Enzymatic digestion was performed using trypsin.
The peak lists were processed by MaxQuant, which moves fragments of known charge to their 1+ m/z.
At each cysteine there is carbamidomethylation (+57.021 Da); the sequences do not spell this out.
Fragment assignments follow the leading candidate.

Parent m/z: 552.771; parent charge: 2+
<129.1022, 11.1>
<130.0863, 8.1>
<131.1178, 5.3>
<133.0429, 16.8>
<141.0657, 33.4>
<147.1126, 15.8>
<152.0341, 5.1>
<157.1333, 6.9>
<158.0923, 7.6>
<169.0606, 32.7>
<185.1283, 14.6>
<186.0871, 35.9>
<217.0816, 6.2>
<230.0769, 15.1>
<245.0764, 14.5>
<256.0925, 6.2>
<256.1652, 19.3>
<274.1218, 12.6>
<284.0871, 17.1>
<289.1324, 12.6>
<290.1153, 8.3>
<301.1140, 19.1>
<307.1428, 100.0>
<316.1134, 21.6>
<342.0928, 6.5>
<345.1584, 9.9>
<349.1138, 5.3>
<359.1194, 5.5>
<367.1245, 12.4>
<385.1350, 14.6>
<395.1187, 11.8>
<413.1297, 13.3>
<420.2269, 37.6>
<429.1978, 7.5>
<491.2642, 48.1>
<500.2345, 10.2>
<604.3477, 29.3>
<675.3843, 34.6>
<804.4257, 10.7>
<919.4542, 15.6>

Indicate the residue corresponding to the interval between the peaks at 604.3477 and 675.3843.
A gap of 71.0366 fits alanine (A), residue mass 71.0371.

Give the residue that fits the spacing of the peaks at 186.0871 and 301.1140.
Subtraction gives 115.0269, which matches the residue mass of aspartate (D) (115.0269).

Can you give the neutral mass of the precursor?
Applying (m/z − 1.00728) × 2 yields 1103.527 Da.

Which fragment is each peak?
307.14 → y2
491.26 → y4
420.23 → y3
186.09 → b2
675.38 → y6
169.06 → b2-NH3
604.35 → y5
316.11 → DEA internal
256.17 → ALA internal
301.11 → b3
284.09 → b3-NH3
133.04 → imm. C(cam)
147.11 → y1
919.45 → y8
230.08 → ND internal
185.13 → AL internal
245.08 → DE internal
413.13 → b4-NH3
274.12 → LC internal
289.13 → y2-H2O
129.10 → y1-H2O
804.43 → y7
345.16 → ALC internal
290.12 → y2-NH3
130.09 → y1-NH3
158.09 → a2
429.20 → DEAL internal
157.13 → AL-CO internal
217.08 → DE-CO internal
359.12 → NDE internal

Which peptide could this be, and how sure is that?
ANDEALALCK (almost certain, 99%)

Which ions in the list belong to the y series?
y1, y2, y3, y4, y5, y6, y7 and y8.

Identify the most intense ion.
The identity of the m/z 307.1428 peak is y2: the last 2 residues (CK), charge 1+.

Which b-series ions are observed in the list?
b2 and b3.

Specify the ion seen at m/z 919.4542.
The ion y8 gives the peak at m/z 919.4542; it corresponds to the last 8 residues (DEALALCK), charge 1+.